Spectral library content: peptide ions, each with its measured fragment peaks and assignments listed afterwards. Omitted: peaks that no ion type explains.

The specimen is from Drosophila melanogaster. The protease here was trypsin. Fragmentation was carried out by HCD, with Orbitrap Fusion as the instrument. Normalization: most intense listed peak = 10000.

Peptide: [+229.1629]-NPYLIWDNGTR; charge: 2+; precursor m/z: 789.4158
136.075[580] = imm. Y
158.092[708] = y1-NH3
159.091[657] = imm. W
175.118[1881] = y1
230.169[10000] = cleaved tag
316.217[1912] = a1
344.212[4297] = b1
374.206[801] = int(PYL)
430.203[715] = y4-NH3
447.229[4619] = y4
576.332[533] = a3
604.327[1404] = b3
717.411[1844] = b4
748.335[646] = y6
830.495[983] = b5
861.420[761] = y7
974.503[677] = y8
1234.616[2114] = y10
1235.620[2333] = y10 M+1
Certainty: confident, 99%